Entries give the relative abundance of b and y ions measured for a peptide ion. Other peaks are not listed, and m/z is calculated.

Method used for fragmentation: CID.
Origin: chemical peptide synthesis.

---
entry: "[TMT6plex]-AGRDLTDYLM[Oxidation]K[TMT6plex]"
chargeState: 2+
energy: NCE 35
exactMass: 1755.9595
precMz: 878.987
peak_mz: [301.207, 376.276, 514.330, 523.311, 561.293, 617.835, 629.357, 636.395, 691.353, 700.376, 728.887, 742.441, 799.459, 843.489, 914.485, 958.516, 1015.533, 1121.579, 1128.617, 1234.663, 1243.644, 1381.698, 1399.745]
y: [1, 12, 5, 3, 7, 1, 12, 3, 1, 1, 3, 2, 50, 4, 3, 100, 2, 4, 9, 6, 3, 5, 2]
ion: ["b_1", "y_1", "b_3", "y_2", "b_8^2+", "b_9^2+", "b_4", "y_3", "b_10^2+", "y_9^2+", "y_10^2+", "b_5", "y_4", "b_6", "y_5", "b_7", "y_6", "b_8", "y_7", "b_9", "y_8", "b_10", "y_9"]

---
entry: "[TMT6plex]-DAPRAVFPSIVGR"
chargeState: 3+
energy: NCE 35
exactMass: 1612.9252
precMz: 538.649
peak_mz: [175.119, 314.692, 331.209, 335.198, 345.197, 370.716, 388.227, 416.234, 420.250, 444.293, 473.279, 493.785, 513.287, 531.325, 551.330, 585.827, 599.856, 628.378, 635.375, 642.369, 720.414, 775.446, 874.515, 945.552]
y: [3, 8, 2, 22, 35, 3, 5, 9, 4, 3, 1, 10, 2, 6, 1, 18, 5, 39, 100, 31, 3, 7, 2, 6]
ion: ["y_1", "y_6^2+", "y_3", "b_4^2+", "b_1", "b_5^2+", "y_7^2+", "b_2", "b_6^2+", "y_4", "y_9^2+", "b_7^2+", "b_3", "y_5", "y_10^2+", "b_9^2+", "y_11^2+", "y_6", "y_12^2+", "b_10^2+", "b_12^2+", "y_7", "y_8", "y_9"]

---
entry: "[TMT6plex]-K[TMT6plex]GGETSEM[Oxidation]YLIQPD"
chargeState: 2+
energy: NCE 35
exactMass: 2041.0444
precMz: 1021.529
peak_mz: [359.156, 574.322, 585.324, 587.428, 647.839, 701.471, 729.371, 785.913, 830.514, 842.455, 895.423, 906.484, 931.561, 955.011, 1147.636, 1294.671, 1457.735, 1570.819, 1683.903, 1811.961]
y: [1, 2, 1, 2, 5, 1, 16, 45, 4, 61, 1, 100, 5, 4, 3, 2, 3, 3, 9, 2]
ion: ["y_3", "b_7^2+", "y_5", "b_1", "b_8^2+", "b_3", "b_9^2+", "b_10^2+", "b_4", "b_11^2+", "y_7", "b_12^2+", "b_5", "b_13^2+", "b_7", "b_8", "b_9", "b_10", "b_11", "b_12"]

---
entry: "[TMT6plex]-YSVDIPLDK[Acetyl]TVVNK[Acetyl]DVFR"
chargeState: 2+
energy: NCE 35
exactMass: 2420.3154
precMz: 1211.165
peak_mz: [393.234, 421.256, 480.266, 579.334, 694.361, 706.388, 807.445, 807.946, 820.431, 904.498, 919.500, 1017.582, 1018.568, 1119.616, 1132.609, 1289.721, 1404.748, 1502.830, 1601.899, 1614.885, 1727.969]
y: [3, 6, 7, 8, 100, 3, 41, 8, 2, 1, 12, 8, 3, 4, 34, 43, 3, 3, 6, 61, 24]
ion: ["b_1", "y_3", "b_2", "b_3", "b_4", "y_5", "b_5", "y_13^2+", "y_6", "b_6", "y_7", "b_7", "y_8", "y_9", "b_8", "y_10", "y_11", "b_11", "b_12", "y_13", "y_14"]

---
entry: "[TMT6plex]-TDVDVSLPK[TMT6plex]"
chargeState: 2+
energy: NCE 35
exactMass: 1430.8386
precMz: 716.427
peak_mz: [331.218, 376.276, 446.245, 473.328, 545.313, 586.413, 660.340, 673.445, 759.409, 772.513, 846.441, 887.540, 959.525, 986.608, 1056.578, 1101.635]
y: [5, 10, 44, 100, 10, 10, 84, 26, 20, 53, 24, 16, 30, 23, 1, 6]
ion: ["b_1", "y_1", "b_2", "y_2", "b_3", "y_3", "b_4", "y_4", "b_5", "y_5", "b_6", "y_6", "b_7", "y_7", "b_8", "y_8"]

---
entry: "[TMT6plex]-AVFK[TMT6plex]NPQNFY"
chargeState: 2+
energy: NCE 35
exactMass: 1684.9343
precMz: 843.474
peak_mz: [301.207, 329.150, 400.276, 443.193, 509.826, 547.344, 558.352, 571.251, 622.382, 643.840, 668.304, 679.403, 693.374, 752.937, 782.347, 904.602, 1018.645, 1115.698, 1139.605, 1243.756, 1286.673, 1357.799, 1385.741]
y: [12, 1, 16, 1, 29, 12, 6, 2, 53, 3, 20, 100, 1, 78, 5, 23, 58, 2, 15, 6, 20, 2, 9]
ion: ["b_1", "y_2", "b_2", "y_3", "b_5^2+", "b_3", "b_6^2+", "y_4", "b_7^2+", "y_8^2+", "y_5", "b_8^2+", "y_9^2+", "b_9^2+", "y_6", "b_4", "b_5", "b_6", "y_7", "b_7", "y_8", "b_8", "y_9"]